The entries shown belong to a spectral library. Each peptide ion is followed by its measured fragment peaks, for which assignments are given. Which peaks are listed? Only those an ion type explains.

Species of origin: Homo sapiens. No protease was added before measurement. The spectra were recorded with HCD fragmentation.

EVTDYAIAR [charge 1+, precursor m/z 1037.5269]
112.087,"3" <immonium R-NH3>
136.076,"5" <immonium Y>
175.119,"45" <y1>
185.129,"4" <internal AI>
201.124,"6" <a2>
217.082,"5" <internal TD>
235.108,"5" <internal YA>
246.156,"9" <y2>
279.097,"3" <internal DY>
348.194,"3" <internal YAI>
350.135,"6" <internal DYA>
359.240,"5" <y3>
380.146,"8" <internal TDY>
413.250,"4" <y4-NH3>
427.183,"13" <b4-H2O>
430.278,"6" <y4>
445.194,"12" <b4>
451.181,"9" <internal TDYA>
463.221,"3" <internal DYAI>
576.316,"4" <y5-NH3>
590.246,"7" <b5-H2O>
593.341,"100" <y5>
608.257,"8" <b5>
651.302,"3" <a6>
661.285,"8" <b6-H2O>
679.294,"14" <b6>
691.347,"3" <y6-NH3>
708.371,"4" <y6>
792.376,"3" <b7>
908.487,"5" <y8>
1019.519,"18" <parent-H2O>
Estimated confidence: 0.99

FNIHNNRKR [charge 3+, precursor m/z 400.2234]
110.072,"28" <immonium H>
120.081,"100" <immonium F>
175.119,"20" <y1>
234.122,"5" <a2>
245.090,"5" <b2-NH3>
262.119,"12" <b2>
344.204,"8" <y5++>
404.221,"13" <y6-NH3++>
412.733,"31" <y6++>
460.762,"8" <y7-NH3++>
469.277,"33" <y7++>
517.782,"17" <y8-NH3++>
526.296,"44" <y8++>
670.376,"11" <y5-NH3>
687.401,"5" <y5>
807.426,"6" <y6-NH3>
Estimated confidence: 0.99

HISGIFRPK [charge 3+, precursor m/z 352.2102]
110.072,"100" <immonium H>
112.087,"3" <immonium R-NH3>
120.081,"33" <immonium F>
129.103,"14" <y1-H2O>
130.087,"10" <y1-NH3>
147.113,"11" <y1>
173.129,"4" <internal IS-CO>
183.113,"4" <internal IS-H2O>
201.124,"4" <internal IS>
223.156,"66" <a2>
226.155,"7" <y2-H2O>
244.166,"20" <y2>
251.150,"56" <b2>
258.145,"5" <internal ISG>
274.172,"5" <y4++>
304.177,"24" <internal FR>
320.172,"7" <b3-H2O>
338.182,"4" <b3>
367.210,"3" <a4>
377.193,"12" <b4-H2O>
382.256,"3" <y3-H2O>
383.241,"8" <y3-NH3>
395.204,"46" <b4>
400.268,"19" <y3>
480.294,"5" <a5>
508.292,"5" <b5>
529.327,"7" <y4-H2O>
530.310,"18" <y4-NH3>
547.336,"88" <y4>
660.422,"5" <y5>
717.441,"11" <y6>
787.449,"3" <y7-NH3>
804.474,"18" <y7>
Estimated confidence: 0.99

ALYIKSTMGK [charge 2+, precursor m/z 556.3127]
129.102,"49" <y1-H2O>
130.085,"15" <y1-NH3>
136.076,"91" <immonium Y>
147.113,"20" <y1>
157.133,"78" <a2>
185.129,"39" <b2>
204.133,"16" <y2>
249.160,"30" <internal LY-CO>
277.155,"11" <internal LY>
335.172,"12" <y3>
348.191,"40" <b3>
436.226,"11" <y4>
464.250,"66" <y8++>
505.241,"9" <y5-H2O>
520.796,"17" <y9++>
523.255,"39" <y5>
633.341,"8" <y6-H2O>
651.349,"87" <y6>
764.437,"81" <y7>
909.501,"11" <y8-H2O>
927.498,"100" <y8>
Estimated confidence: 0.99

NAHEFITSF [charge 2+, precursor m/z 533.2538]
110.072,"15" <immonium H>
120.081,"65" <immonium F>
161.092,"11" <internal TS-CO>
166.087,"100" <y1>
189.087,"19" <internal TS>
235.108,"13" <y2-H2O>
253.119,"78" <y2>
267.108,"15" <internal HE>
305.137,"9" <b3-H2O>
323.147,"26" <b3>
414.179,"10" <internal HEF>
424.195,"6" <a4>
452.189,"53" <b4>
527.265,"6" <internal HEFI>
571.261,"17" <a5>
582.227,"6" <b5-NH3>
599.256,"70" <b5>
684.349,"12" <a6>
712.341,"49" <b6>
795.378,"27" <b7-H2O>
813.386,"11" <b7>
Estimated confidence: 0.99

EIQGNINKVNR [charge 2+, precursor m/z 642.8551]
175.120,"21" <y1>
215.139,"67" <a2>
225.124,"15" <b2-H2O>
243.136,"9" <b2>
272.137,"11" <y2-NH3>
289.164,"17" <y2>
353.182,"17" <b3-H2O>
388.235,"24" <y3>
457.763,"9" <y8++>
513.283,"48" <y9-NH3++>
516.328,"14" <y4>
521.789,"46" <y9++>
578.334,"13" <y10++>
613.335,"11" <y5-NH3>
630.375,"31" <y5>
633.853,"69" <parent-H2O++>
634.343,"59" <parent-NH3++>
743.459,"24" <y6>
840.472,"9" <y7-NH3>
857.501,"28" <y7>
897.499,"17" <y8-NH3>
914.518,"100" <y8>
1025.554,"26" <y9-NH3>
1042.573,"55" <y9>
Estimated confidence: 0.99